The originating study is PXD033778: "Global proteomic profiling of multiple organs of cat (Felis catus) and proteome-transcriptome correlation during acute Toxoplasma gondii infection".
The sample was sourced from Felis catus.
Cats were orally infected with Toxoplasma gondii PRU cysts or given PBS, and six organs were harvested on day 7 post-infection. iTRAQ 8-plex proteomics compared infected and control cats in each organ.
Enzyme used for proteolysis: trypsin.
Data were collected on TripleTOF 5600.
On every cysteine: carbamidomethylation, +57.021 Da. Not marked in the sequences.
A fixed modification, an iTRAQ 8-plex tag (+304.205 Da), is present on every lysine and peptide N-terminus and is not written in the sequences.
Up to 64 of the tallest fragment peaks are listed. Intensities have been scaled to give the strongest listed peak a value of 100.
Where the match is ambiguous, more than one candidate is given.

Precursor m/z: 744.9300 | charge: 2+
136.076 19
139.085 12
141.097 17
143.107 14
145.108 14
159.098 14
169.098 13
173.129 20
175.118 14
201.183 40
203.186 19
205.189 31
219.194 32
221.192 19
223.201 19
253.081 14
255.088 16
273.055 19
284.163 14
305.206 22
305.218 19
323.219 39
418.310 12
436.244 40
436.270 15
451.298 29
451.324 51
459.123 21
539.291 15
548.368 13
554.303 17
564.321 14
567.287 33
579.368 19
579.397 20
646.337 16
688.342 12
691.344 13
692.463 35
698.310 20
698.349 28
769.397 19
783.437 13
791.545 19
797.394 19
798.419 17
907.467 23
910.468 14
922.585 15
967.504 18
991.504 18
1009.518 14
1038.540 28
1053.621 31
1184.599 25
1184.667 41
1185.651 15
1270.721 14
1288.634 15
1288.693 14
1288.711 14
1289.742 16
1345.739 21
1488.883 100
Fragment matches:
| m/z | ion |
|---|---|
| 451.324 | y1 |
| 539.291 | a2 |
| 567.287 | b2 |
| 579.368 | y3 |
| 692.463 | y4 |
| 791.545 | y5 |
| 797.394 | b4 |
| 922.585 | y6 |
| 967.504 | b6 |
| 1038.540 | b7 |
| 1053.621 | y7 |
First choice: MMMVLGAK
How sure: 0.99
Chemical formula: C51[13C]14H117N15[15N]2O15S3
Backbone bonds with an ion: 7 of 7
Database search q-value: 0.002
Protein match: DNA helicase (CHD4, A0ABI7Y6I7)
Location: 201-208
Order taken from the database: none